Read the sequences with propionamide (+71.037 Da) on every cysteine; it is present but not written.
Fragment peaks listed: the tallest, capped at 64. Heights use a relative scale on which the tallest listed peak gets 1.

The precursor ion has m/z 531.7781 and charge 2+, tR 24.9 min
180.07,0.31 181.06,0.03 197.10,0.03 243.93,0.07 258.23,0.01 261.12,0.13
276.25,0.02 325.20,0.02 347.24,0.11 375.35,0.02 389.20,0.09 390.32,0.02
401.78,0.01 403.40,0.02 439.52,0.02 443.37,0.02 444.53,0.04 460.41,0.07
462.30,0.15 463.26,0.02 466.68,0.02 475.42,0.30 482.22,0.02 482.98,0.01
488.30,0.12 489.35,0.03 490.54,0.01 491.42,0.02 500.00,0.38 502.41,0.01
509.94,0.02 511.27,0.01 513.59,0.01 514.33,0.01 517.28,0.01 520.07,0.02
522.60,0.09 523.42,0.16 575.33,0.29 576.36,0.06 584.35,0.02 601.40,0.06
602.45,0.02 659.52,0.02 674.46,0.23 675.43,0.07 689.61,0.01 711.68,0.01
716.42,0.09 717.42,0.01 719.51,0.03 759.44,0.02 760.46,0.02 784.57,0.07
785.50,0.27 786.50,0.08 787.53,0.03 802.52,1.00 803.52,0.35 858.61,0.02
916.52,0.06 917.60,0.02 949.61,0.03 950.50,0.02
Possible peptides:
  LM[+15.9949]QVLDAEK - 0.99
Error: -1.0 ppm
Explained intensity: 71%
Bond coverage: 8 of 8
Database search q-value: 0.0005
Observed mass: 1061.542 Da
Residues whose order the peaks leave open: none
Fragment matches:
- y2 +EK, 276.25
- y3 +A, 347.24
- y4 +D, 462.30
- y5 +L, 575.33
- y6 +V, 674.46
- y7 +Q, 802.52
- y8 +M[+15.9949], 949.61
- y8++, 475.42
- b2 +LM[+15.9949], 261.12
- b3 +Q, 389.20
- b4 +V, 488.30
- b5 +L, 601.40
- b6 +D, 716.42
- b8 +AE, 916.52
- y7-H2O, 784.57
- y7-NH3, 785.50
- a7, 759.44
- precursor-H2O++, 522.60
- b3 isotope, 390.32
- y4 isotope, 463.26
- b4 isotope, 489.35
- y5 isotope, 576.36
- b5 isotope, 602.45
- y6 isotope, 675.43
- b6 isotope, 717.42
- y7-NH3 isotope, 786.50
- y7 isotope, 803.52
- b8 isotope, 917.60
- y8 isotope, 950.50

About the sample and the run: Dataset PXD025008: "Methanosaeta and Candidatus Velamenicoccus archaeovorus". Sample conditions: run type: fraction series; organism: Methanosaeta and Candidatus Velamenicoccus archaeovorus (enrichment culture); material: cells; medium: methanogenic medium with limonene as carbon source; fraction: gel slice 10. Proteins were digested with trypsin. The measurements used LTQ Orbitrap Velos as the mass spectrometer and CID for fragmentation. MS2 resolution: low (0.5 m/z tolerance).